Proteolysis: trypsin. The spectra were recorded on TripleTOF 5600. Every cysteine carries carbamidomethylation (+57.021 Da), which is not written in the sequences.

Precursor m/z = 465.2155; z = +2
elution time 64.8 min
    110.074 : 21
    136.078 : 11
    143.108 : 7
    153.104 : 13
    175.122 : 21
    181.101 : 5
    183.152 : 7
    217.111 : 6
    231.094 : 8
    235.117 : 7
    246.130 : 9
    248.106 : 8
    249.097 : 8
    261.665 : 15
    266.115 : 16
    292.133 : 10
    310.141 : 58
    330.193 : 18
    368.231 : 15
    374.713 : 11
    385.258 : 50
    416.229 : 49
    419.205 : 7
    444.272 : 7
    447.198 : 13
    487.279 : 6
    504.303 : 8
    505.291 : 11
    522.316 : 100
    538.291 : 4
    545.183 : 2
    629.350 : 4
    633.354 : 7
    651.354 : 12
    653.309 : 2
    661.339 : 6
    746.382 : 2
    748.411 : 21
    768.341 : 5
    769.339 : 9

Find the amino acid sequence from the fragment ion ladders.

The precursor sits at m/z 465.2155 with charge 2+, so the neutral mass is 928.416 Da.

y series from the C-terminal end, starting value H2O + H+ (19.018):
y1 175.122: +156.104 = R
y3 385.258: +210.136 = a mass that would fit L/I + P
y4 522.316: +137.058 = H
y5 651.354: +129.038 = E
y6 748.411: +97.057 = P
From the final y ion to the full peptide (MH+): 181.01 = T(+79.97)

So far the sequence reads T(ph)PEH[gap 210.136]R, with masses in place of the unread parts.

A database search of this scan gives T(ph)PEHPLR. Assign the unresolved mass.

PL accounts for the 210.136 gap (calc. 210.137).
The peptide's calculated mass is 928.417 Da.

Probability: 99%
Annotation: 175.122 = y1, 385.258 = y3, 522.316 = y4, 261.665 = y4^2, 651.354 = y5, 748.411 = y6, 374.713 = y6^2, 545.183 = b4, 368.231 = y3-NH3, 505.291 = y4-NH3, 633.354 = y5-H2O, 181.101 = b2-H3PO4, 310.141 = b3-H3PO4, 447.198 = b4-H3PO4, 416.229 = p-H3PO4^2, 110.074 = imm(H)